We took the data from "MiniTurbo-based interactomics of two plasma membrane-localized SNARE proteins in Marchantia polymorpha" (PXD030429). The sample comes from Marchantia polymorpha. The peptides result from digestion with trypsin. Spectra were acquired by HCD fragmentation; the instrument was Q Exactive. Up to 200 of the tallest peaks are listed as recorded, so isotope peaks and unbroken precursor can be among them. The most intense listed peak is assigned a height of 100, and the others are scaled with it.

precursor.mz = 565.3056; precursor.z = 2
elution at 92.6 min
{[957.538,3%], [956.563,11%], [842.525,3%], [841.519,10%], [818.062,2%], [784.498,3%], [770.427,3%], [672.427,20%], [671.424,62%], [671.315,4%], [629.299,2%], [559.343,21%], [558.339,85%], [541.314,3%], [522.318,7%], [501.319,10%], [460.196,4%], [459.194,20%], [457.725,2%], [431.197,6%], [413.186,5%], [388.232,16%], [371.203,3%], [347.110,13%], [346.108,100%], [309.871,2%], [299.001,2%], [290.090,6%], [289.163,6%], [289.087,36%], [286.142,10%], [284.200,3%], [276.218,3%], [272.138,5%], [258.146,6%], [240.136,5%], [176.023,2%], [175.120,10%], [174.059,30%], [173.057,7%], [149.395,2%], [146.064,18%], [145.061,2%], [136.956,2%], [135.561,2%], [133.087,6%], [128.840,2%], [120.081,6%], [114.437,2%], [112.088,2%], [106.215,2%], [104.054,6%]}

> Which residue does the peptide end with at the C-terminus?
Arginine, R.

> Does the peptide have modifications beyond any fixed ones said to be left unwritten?
Yes, this peptide has acetylation on the N-terminus.

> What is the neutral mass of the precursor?
The neutral mass is 1128.597 Da, from (m/z − 1.00728) × 2.

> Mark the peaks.
104.054	imm. M
112.088	imm. R-NH3
145.061	int DG-CO
146.064	a1
173.057	int DG
174.059	b1
175.120	y1
272.138	y2-NH3
284.200	int GLI
286.142	int DGL
289.087	b2
289.163	y2
290.090	b2 M+1
346.108	b3
347.110	b3 M+1
371.203	y3-NH3
388.232	y3
431.197	a4
459.194	b4
460.196	b4 M+1
501.319	y4
541.314	y5-NH3
558.339	y5
559.343	y5 M+1
629.299	b6
671.424	y6
672.427	y6 M+1
956.563	y9

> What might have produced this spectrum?
(ac)-MDGLIGLVNR [0.99]

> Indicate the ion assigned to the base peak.
m/z 346.108 represents b3, namely the first 3 residues (MDG), charge 1+.